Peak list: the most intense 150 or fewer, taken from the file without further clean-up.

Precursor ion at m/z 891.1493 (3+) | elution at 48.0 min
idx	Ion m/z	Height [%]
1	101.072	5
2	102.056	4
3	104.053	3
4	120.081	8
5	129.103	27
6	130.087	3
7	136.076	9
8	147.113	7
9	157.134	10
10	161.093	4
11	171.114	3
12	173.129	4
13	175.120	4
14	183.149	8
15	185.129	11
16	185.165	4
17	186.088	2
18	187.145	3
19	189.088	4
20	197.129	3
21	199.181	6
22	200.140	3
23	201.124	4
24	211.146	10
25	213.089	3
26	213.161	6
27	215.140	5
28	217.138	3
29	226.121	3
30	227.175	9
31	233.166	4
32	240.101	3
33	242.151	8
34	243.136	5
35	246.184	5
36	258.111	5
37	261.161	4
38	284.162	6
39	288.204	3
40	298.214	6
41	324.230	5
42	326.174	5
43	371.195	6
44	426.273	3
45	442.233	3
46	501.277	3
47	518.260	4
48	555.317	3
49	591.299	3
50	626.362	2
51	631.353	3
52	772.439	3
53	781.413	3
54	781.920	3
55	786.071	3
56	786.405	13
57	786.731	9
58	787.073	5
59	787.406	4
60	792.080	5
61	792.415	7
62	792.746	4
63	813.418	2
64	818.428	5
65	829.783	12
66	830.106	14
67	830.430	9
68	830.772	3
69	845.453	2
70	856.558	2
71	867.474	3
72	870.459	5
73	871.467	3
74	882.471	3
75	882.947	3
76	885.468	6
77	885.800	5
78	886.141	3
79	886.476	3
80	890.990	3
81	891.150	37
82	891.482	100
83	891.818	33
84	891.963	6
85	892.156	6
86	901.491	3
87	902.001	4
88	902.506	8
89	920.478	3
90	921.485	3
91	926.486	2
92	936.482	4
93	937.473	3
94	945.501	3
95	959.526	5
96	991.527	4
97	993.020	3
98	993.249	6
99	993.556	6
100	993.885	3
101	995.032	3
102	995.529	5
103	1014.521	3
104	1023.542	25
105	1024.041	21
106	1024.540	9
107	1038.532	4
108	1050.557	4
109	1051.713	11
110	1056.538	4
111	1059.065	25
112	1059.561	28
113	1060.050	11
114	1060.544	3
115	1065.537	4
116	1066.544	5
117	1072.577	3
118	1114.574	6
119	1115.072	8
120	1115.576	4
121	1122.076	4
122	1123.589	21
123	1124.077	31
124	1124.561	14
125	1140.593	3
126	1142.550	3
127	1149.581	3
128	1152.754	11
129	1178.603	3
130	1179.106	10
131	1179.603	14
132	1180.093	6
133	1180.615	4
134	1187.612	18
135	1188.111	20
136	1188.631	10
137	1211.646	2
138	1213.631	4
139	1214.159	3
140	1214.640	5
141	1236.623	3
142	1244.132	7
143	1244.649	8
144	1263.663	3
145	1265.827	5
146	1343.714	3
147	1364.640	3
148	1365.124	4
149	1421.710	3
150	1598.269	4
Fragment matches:
  891.482 precursor+++ 13C
  891.150 precursor+++
  891.818 precursor+++ 13C2
  1059.561 y20++ 13C
  129.103 y1-H2O
  1023.542 y19++
  1059.065 y20++
  1024.041 y19++ 13C
  1123.589 y21++
  1188.111 y22++ 13C
  1187.612 y22++
  1179.603 y22-NH3++ 13C
  185.129 b2
  1179.106 y22-NH3++
  157.134 a2
  1024.540 y19++ 13C2
  1115.072 y21-H2O++ 13C
  902.506 y16++ 13C
  792.415 y22+++ 13C
  147.113 y1
  892.156 precursor+++ 13C3
  1114.574 y21-H2O++
  885.468 precursor-NH3+++
  371.195 internal IQE
  298.214 b3
  246.184 y2
  885.800 precursor-NH3+++ 13C
  792.080 y22+++
  995.529 y18++ 13C
  101.072 immonium Q
  959.526 y17++
  258.111 internal EAG
  102.056 immonium E
  902.001 y16++
  792.746 y22+++ 13C2
  1050.557 y20-NH3++
  1213.631 b23++
  991.527 b19++
  1115.576 y21-H2O++ 13C2
  781.920 y14++ 13C
  130.087 y1-NH3
  555.317 b5
  995.032 y18++
  442.233 internal IQEA
  886.141 precursor-NH3+++ 13C2
  426.273 b4
  781.413 y14++
  1140.593 b22-NH3++
  591.299 y5
  240.101 internal EAG-H2O
  1178.603 y22-H2O++
  867.474 b17-H2O++
  886.476 precursor-NH3+++ 13C3
  626.362 b6
  845.453 y15++
Call: ALIQEAGADLKTAERIATEVESEVK
Assignment confidence: 99%
Close rivals: none in contention
Chemical formula: C114H195N31O42
Calculated monoisotopic mass: 2670.4076 Da
Share of listed intensity explained: 54%
Bonds covered: 14 of 24
Organism: Methanococcus maripaludis
Order not fixed by the main ion series: A1-L2, T12-E19, E21-E23

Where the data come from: Organisms in this study: Nitratidesulfovibrio vulgaris str. Hildenborough and Methanococcus maripaludis S2. Sample details: treatment: monoculture; material: whole cells; medium: CCMA medium, anaerobic, 37 °C; time: stationary phase. Digestion protease: trypsin. The spectra come from Orbitrap Exploris 480, and fragmentation was by HCD.